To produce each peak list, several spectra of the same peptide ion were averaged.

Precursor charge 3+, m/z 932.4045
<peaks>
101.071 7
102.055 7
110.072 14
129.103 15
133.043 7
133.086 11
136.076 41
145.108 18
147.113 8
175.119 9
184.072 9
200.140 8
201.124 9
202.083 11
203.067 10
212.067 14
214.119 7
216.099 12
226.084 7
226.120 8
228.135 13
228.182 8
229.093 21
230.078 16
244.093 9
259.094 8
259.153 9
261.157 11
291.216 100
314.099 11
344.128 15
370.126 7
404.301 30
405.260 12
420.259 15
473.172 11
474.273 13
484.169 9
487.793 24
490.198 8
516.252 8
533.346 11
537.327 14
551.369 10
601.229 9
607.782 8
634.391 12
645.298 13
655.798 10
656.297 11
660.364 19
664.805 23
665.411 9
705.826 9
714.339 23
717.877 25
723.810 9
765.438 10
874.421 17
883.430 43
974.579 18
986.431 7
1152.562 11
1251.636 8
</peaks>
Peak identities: 291.216 -> y1 +K[iTRAQ4plex], 420.259 -> y2 +E, 533.346 -> y3 +L, 634.391 -> y4 +T, 765.438 -> y5 +M, 1152.562 -> y8 +EEE, 1251.636 -> y9 +V, 259.153 -> b1 +[iTRAQ4plex]-N, 516.252 -> b3 +QE, 645.298 -> b4 +E, 986.431 -> b8-H3PO4, 101.071 -> immonium Q, 102.055 -> immonium E, 133.043 -> immonium C(cam), 145.108 -> whole tag
Interpretation: [iTRAQ4plex]-NQEEGS[Phospho]TNC[Carbamidomethyl]SNVVEEEMTLEK[iTRAQ4plex], probability 65% / [iTRAQ4plex]-NQEEGST[Phospho]NC[Carbamidomethyl]SNVVEEEMTLEK[iTRAQ4plex], probability 25% / [iTRAQ4plex]-NQEEGSTNC[Carbamidomethyl]S[Phospho]NVVEEEMTLEK[iTRAQ4plex], probability 10%
The doubt is over which residue is modified.

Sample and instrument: The biological material was derived from Plasmodium falciparum. Ion dissociation was performed by HCD.